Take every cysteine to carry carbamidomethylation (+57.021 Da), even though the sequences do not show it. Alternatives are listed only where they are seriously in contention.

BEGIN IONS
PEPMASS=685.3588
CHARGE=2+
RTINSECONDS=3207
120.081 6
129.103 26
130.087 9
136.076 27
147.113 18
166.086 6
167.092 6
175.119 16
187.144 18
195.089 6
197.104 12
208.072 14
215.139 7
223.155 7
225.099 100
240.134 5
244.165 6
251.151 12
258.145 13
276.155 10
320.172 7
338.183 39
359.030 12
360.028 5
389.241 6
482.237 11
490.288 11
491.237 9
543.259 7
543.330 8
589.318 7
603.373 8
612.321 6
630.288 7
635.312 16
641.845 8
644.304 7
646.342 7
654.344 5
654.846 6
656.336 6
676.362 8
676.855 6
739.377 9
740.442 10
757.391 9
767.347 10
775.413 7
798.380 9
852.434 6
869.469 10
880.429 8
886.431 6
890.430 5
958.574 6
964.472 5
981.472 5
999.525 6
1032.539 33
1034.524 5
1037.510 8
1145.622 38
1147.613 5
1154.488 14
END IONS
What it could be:
1. SHLYEHLTLEK	very high, 99%
Modified residues: none
Molecular formula: C62H96N16O19
Precursor error: -0.5 ppm
Explained intensity: 64%
Cleavages seen: 10 of 10
Organism: Homo sapiens
Measured neutral mass: 1368.703 Da
Order not fixed by the main ion series: none
Matched peaks:
225.10 b2
338.18 b3
1145.62 y9
1032.54 y8
136.08 imm Y
129.10 y1-H2O
187.14 LT-CO internal
147.11 y1
258.15 y2-H2O
197.10 a2
251.15 HL internal
490.29 y4
482.24 b8-H2O^2+
869.47 y7
276.16 y2
767.35 b6
130.09 y1-NH3
676.36 parent-H2O^2+
641.85 y10^2+
880.43 b7
603.37 y5
630.29 b5
215.14 LT internal
223.16 HL-CO internal
543.26 HLYE internal
320.17 b3-H2O
389.24 y3
852.43 a7
981.47 b8

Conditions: Organism of origin: Homo sapiens. Sample conditions: run type: fraction series; strain: HEK293; material: cells; dose: 250 µg peptide; fraction: 05. The digest was prepared with trypsin. MS2 fragmentation method: HCD.